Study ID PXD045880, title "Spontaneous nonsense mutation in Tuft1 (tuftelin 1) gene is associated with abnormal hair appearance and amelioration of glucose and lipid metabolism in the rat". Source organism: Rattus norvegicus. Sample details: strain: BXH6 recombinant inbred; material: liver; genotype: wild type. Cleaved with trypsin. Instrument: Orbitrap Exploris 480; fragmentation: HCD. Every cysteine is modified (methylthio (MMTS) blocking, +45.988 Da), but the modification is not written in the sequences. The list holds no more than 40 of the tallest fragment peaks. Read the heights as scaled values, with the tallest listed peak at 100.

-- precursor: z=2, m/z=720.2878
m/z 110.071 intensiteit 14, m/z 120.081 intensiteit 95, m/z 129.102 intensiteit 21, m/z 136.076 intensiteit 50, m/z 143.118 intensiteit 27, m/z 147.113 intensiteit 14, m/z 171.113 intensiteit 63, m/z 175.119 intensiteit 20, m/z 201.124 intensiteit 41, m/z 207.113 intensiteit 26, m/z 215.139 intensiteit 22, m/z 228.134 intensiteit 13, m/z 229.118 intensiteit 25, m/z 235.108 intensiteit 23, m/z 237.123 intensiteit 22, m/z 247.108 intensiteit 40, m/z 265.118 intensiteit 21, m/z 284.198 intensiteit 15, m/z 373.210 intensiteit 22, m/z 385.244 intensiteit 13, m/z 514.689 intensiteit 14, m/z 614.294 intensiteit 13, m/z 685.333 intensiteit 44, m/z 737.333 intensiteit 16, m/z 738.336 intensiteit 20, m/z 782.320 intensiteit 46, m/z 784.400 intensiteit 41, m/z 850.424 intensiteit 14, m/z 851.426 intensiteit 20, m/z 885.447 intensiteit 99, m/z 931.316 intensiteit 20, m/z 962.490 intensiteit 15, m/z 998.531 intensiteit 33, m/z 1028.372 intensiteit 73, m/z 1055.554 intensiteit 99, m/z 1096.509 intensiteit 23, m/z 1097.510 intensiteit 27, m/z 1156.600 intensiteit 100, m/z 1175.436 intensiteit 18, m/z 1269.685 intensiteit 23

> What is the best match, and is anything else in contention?
- YTFPCPYCPEK (prob. 90%)

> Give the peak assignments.
120.081 F immonium
129.102 y1-18
136.076 Y immonium
147.113 y1
237.123 a2
247.108 b2-18
265.118 b2
373.210 y3
514.689 y8(2+)
782.320 y6
931.316 y7
1028.372 y8
1175.436 y9
Probable co-eluting peptide: VALTGLTVAEYFR, charge 2, m/z 720.40; its peaks: b2 171.113, y1 175.119, b3 284.198, b4 385.244, y4 614.294, y5 685.333, y6 784.400, y7 885.447, y8 998.531, y9 1055.554, y10 1156.600, y11 1269.685